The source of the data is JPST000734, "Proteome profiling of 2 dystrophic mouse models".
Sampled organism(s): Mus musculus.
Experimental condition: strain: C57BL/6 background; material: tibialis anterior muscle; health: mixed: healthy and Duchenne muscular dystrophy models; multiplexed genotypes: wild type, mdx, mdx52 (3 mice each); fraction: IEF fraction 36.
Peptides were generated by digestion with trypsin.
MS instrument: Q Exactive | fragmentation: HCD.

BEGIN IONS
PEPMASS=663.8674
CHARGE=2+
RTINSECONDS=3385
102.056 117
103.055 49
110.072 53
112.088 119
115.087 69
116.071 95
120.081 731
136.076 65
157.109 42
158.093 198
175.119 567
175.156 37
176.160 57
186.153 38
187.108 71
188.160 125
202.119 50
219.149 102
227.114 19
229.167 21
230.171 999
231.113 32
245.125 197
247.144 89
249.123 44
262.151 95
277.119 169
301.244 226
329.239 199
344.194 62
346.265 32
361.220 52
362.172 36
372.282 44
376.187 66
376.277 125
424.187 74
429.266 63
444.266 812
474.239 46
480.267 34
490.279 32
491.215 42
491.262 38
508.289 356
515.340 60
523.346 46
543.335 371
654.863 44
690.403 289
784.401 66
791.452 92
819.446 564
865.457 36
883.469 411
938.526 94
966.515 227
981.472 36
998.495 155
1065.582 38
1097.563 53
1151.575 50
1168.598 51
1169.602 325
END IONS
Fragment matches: {"immonium E": 102.056, "immonium R-NH3": 112.088, "immonium F": 120.081, "y1-H2O": 157.109, "y1-NH3": 158.093, "y1": 175.119, "internal VS": 187.108, "internal VF-CO": 219.149, "intact tag": 230.171, "y2-NH3": 245.125, "internal VF": 247.144, "internal FE-CO": 249.123, "y2": 262.151, "internal FE": 277.119, "a1": 301.244, "b1": 329.239, "y3-NH3": 344.194, "y3": 361.220, "internal DVF": 362.172, "internal VFE": 376.187, "internal FEF": 424.187, "b2": 444.266, "y4-H2O": 490.279, "internal DVFE": 491.215, "y4-NH3": 491.262, "y4": 508.289, "a3": 515.340, "b3": 543.335, "p-H2O 2+": 654.863, "b4": 690.403, "y6": 784.401, "a5": 791.452, "b5": 819.446, "y7-H2O": 865.457, "y7": 883.469, "a6": 938.526, "b6": 966.515, "y8-NH3": 981.472, "y8": 998.495, "b7": 1065.582}
Likeliest peptide: (tmt)-VDVFEFVSR, 99%
Modifications: a TMT 6/10/11-plex tag on the N-terminus
Elemental formula: C59[13C]4H96N13[15N]O17
Calculated mass: 1325.7182 Da
Precursor mass error: +1.5 ppm
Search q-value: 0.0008
Species: Mus musculus
Precursor neutral mass: 1325.720 Da